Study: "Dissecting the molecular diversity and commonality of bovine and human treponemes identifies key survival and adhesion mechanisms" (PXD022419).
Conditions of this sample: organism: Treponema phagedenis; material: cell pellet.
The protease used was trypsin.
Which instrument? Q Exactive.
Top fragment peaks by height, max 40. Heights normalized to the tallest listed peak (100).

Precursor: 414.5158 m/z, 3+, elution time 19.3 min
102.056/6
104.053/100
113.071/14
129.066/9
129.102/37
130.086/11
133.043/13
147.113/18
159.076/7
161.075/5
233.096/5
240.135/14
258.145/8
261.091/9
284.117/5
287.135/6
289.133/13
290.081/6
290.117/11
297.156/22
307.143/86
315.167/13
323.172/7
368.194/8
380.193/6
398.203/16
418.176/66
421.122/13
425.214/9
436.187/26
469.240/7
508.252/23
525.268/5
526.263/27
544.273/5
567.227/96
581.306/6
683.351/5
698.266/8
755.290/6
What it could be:
  EKTGAGMMEC[Carbamidomethyl]K: 0.98
Molecular formula: C48H84N14O18S3
Error: +0.4 ppm
Cleavages seen: 7 of 10
Annotated peaks: 104.053 [M immonium], 567.227 [y4], 307.143 [y2], 418.176 [y3-18], 129.102 [y1-18], 526.263 [b6-18], 436.187 [y3], 147.113 [y1], 398.203 [b4-18], 240.135 [b2-18], 133.043 [C(cam) immonium], 289.133 [y2-18], 421.122 [internal-MEC[Carbamidomethyl]], 290.117 [y2-17], 130.086 [y1-17], 129.066 [internal-GA], 261.091 [internal-ME], 698.266 [y5], 258.145 [b2], 159.076 [internal-TG], 469.240 [b5-18], 102.056 [a1], 290.081 [internal-EC[Carbamidomethyl]], 755.290 [y6], 287.135 [internal-TGAG], 233.096 [internal-ME-28], 284.117 [y4(2+)], 544.273 [b6]